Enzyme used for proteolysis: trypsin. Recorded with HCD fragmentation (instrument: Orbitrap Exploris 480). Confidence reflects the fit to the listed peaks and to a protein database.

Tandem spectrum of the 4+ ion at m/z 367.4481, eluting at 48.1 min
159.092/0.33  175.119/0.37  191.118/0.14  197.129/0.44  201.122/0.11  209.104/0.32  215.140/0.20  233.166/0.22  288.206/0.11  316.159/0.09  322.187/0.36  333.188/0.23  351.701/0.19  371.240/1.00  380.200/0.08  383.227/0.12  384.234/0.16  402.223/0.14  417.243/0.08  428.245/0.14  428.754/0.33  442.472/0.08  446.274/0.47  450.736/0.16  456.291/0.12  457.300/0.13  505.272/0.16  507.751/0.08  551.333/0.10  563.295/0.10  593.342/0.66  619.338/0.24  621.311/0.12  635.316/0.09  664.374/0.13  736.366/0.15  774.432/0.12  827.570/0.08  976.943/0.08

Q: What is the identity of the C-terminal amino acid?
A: Residue: arginine (R).

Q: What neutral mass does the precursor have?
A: Evaluating 4 × (m/z − 1.00728) gives 1465.763 Da.

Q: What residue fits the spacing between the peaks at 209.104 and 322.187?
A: Difference 113.083, in line with leucine or isoleucine (L/I) (residue mass 113.084).

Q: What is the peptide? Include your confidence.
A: AHLLDNTERLER - near certain, 99%

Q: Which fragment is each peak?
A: 175.12 [y1+] | 209.10 [b2+] | 322.19 [b3+] | 351.70 [y5++] | 402.22 [y6++] | 417.24 [y3+] | 450.74 [y7-NH3++] | 507.75 [y8-H2O++]